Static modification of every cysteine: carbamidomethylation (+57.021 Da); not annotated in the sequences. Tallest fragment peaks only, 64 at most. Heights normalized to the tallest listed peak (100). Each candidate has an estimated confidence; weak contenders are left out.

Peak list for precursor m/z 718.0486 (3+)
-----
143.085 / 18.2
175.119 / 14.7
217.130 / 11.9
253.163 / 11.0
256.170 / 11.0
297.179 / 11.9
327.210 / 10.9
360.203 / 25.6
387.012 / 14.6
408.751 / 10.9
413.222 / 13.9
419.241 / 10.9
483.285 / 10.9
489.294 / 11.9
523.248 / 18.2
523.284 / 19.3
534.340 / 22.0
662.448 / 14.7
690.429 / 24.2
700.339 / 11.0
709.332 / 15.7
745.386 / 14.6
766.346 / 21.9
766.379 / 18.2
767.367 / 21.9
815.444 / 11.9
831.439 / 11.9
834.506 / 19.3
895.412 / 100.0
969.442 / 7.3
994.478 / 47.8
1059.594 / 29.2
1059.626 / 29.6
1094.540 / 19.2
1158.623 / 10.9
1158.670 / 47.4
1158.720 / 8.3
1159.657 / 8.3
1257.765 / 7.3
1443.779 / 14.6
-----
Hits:
  HILGLGVSGPQVVEGWYGQR (prob. 0.90)
Modifications: none; Monoisotopic mass: 2151.1225 Da; Bonds covered: 9 of 19; Precursor neutral mass: 2151.124 Da; Residues whose order the peaks leave open: H1-L5, G6-V7, S8-Q11, E14-G15, G18-Q19
Peak labels:
m/z 895.412: y7
m/z 994.478: y8
m/z 1158.670: b12
m/z 1059.594: b11
m/z 360.203: y3
m/z 690.429: b7
m/z 534.340: b5
m/z 709.332: y5
m/z 175.119: y1
m/z 1443.779: b15
m/z 815.444: b16^2

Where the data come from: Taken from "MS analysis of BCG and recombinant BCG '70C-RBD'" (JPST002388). Recorded for this sample: organism: Mycobacterium bovis BCG; medium: Sauton medium; extract: SDS-PAGE gel band, in-gel trypsin digest. Protein cleavage by trypsin. Tandem mass spectra were obtained on TripleTOF 5600.